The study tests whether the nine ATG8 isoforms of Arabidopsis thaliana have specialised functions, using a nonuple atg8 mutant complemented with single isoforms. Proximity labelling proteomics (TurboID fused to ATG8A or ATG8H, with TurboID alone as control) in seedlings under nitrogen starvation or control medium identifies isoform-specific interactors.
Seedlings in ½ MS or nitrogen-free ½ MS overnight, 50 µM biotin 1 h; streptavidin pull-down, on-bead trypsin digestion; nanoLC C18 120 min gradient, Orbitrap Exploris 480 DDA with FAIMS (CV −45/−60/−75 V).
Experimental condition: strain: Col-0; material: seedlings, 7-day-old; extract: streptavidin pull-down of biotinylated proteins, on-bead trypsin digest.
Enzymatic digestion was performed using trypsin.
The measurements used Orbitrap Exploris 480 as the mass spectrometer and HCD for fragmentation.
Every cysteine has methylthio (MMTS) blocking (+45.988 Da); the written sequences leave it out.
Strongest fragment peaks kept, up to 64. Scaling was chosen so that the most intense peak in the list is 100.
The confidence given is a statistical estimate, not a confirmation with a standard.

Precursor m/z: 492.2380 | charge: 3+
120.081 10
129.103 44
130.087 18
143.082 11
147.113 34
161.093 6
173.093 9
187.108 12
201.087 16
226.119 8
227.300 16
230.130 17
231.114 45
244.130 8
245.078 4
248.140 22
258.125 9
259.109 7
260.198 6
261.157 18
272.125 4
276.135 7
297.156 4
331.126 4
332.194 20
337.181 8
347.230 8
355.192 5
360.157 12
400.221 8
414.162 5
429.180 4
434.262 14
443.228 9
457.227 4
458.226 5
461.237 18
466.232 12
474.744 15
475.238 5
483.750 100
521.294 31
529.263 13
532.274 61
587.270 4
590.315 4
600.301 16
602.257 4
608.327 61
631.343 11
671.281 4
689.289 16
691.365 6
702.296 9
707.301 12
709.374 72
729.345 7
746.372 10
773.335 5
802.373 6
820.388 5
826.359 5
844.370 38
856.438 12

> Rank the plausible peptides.
AAKEEAEDVAEANK, probability 0.99

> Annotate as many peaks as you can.
| m/z | ion |
|---|---|
| 147.113 | y1+ +K |
| 261.157 | y2+ +N |
| 332.194 | y3+ +A |
| 461.237 | y4+ +E |
| 532.274 | y5+ +A |
| 631.343 | y6+ +V |
| 746.372 | y7+ +D |
| 143.082 | b2+ +AA |
| 400.221 | b4+ +KE |
| 529.263 | b5+ +E |
| 600.301 | b6+ +A |
| 729.345 | b7+ +E |
| 844.370 | b8+ +D |
| 129.103 | y1-H2O+ |
| 130.087 | y1-NH3+ |
| 244.130 | y2-NH3+ |
| 443.228 | y4-H2O+ |
| 258.125 | y5-NH3++ |
| 826.359 | b8-H2O+ |
| 272.125 | internal AEA |
| 458.226 | internal AKEE |

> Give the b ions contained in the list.
b2, b4, b5, b6, b7 and b8.